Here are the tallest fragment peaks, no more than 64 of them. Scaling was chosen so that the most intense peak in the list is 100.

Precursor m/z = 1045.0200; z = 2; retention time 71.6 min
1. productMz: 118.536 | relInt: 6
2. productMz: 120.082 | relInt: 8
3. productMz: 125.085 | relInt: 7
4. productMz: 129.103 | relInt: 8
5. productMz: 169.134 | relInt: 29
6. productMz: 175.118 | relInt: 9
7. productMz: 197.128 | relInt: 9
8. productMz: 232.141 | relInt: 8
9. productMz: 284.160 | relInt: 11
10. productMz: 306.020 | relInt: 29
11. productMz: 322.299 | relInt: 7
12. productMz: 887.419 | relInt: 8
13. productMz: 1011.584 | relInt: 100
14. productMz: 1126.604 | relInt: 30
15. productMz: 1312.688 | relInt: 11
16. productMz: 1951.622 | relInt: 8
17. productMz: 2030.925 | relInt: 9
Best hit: PVSSYNEWDPLEEVIVGR
Match confidence: 0.90
Chemical formula: C94H141N23O31
Calculated monoisotopic mass: 2088.0164 Da
Mass error: +4.3 ppm
Bonds covered: 7 of 17
Protein match: Glycine amidinotransferase, mitochondrial (GATM, P50440)
Observed mass: 2088.025 Da
Order taken from the database: P1-V2, S4-E7, P10-V16
Ion assignments: 175.118 = y1; 232.141 = y2; 1011.584 = y9; 1126.604 = y10; 1312.688 = y11; 197.128 = b2; 284.160 = b3; 169.134 = a2

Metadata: The sample was sourced from Homo sapiens. Sample conditions: run type: fraction series; material: kidney cortex biopsy, pooled; fraction: gel slice 14. Digestion: trypsin. Measurements were performed with Q Exactive HF as the instrument.